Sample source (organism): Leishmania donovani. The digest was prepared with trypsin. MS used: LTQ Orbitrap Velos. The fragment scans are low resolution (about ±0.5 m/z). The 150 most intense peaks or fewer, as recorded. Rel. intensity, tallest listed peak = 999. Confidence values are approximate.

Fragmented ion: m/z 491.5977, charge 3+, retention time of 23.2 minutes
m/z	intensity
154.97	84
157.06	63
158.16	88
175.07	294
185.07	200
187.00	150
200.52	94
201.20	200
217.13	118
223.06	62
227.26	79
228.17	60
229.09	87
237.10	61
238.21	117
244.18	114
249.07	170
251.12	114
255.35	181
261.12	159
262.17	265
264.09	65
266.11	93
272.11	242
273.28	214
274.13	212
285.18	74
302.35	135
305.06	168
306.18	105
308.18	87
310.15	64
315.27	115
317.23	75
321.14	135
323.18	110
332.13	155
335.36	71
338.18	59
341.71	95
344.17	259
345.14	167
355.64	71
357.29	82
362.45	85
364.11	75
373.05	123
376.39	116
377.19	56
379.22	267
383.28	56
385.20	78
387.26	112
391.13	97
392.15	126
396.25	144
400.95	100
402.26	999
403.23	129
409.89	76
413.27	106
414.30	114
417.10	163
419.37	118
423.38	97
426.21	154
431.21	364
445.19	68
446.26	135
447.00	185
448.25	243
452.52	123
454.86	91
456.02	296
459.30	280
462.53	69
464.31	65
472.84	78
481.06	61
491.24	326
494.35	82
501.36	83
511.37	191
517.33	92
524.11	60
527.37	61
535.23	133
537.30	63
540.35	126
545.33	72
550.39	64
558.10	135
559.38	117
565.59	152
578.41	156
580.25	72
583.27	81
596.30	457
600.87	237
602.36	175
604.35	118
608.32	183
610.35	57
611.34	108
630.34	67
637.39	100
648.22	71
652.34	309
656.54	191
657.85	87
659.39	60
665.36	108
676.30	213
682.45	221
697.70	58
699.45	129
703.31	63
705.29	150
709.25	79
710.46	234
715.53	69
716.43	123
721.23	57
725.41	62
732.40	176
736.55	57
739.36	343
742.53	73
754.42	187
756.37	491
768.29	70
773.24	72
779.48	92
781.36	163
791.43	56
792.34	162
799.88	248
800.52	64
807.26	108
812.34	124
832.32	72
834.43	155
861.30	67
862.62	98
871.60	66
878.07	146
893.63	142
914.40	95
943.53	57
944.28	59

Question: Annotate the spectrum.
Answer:
402.26	y4
501.36	y5
602.36	y6
716.43	y7
565.59	y11 2+
600.87	y12 2+
344.17	b4
431.21	b5
559.38	b6
379.22	b8 2+
385.20	y4-NH3
739.36	b8-H2O
403.23	y4 iso1

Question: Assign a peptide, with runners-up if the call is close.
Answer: GSQASKPTNTVPSAK
Estimated probability: 99%

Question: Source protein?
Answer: Kinetoplast-associated protein p18-2, putative (CGC20_35235, A0A3Q8IGK7), residues 99 to 113.

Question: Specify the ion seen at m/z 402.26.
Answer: The peak at m/z 402.26 comes from y4, that is, the last 4 residues (PSAK), charge 1+.

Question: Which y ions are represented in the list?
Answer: y4, y5, y6, y7, y11 and y12.

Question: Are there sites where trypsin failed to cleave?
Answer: None.